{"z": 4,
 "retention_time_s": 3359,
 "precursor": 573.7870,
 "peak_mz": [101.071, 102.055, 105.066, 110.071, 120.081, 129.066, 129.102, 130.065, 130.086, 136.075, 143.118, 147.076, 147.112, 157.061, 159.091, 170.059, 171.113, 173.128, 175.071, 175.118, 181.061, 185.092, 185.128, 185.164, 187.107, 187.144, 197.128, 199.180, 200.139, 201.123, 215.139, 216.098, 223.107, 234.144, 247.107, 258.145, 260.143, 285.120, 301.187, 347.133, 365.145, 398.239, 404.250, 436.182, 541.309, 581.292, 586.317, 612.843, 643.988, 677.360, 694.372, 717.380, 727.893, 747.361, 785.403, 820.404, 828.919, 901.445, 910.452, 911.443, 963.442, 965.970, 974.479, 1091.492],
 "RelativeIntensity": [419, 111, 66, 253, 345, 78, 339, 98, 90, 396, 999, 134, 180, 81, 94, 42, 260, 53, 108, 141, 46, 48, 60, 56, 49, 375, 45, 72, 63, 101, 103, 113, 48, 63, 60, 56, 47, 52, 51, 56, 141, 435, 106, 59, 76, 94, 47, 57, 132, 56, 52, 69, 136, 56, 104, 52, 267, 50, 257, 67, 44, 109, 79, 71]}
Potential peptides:
* GISSQYSN[Deamidated]TEERLWVHGLSK [99%]
Precursor error: +0.3 ppm
Share of listed intensity explained: 61%
Cleavages seen: 13 of 19
Organism: Homo sapiens
Order not fixed by the main ion series: G1-I2, E11-V15, G17-L18
Peak annotations:
  101.071 Q immonium
  102.055 E immonium
  110.071 H immonium
  129.102 y1-H2O
  130.086 y1-NH3
  136.075 Y immonium
  143.118 a2
  147.076 int SS-CO
  147.112 y1
  157.061 int SS-H2O
  159.091 W immonium
  171.113 b2
  173.128 int IS-CO
  175.071 int SS
  201.123 int IS
  216.098 int SQ
  234.144 y2
  258.145 b3
  404.250 y4
  541.309 y5
  612.843 y10++
  677.360 y11++
  727.893 y12++
  785.403 y13++
  820.404 y14-NH3++
  828.919 y14++
  901.445 y15-H2O++
  910.452 y15++
  965.970 y16-NH3++
  974.479 y16++

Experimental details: Material from Homo sapiens was analysed. Recorded for this sample: material: ejaculated spermatozoa. Proteolysis was carried out with trypsin. Fragmentation type: HCD.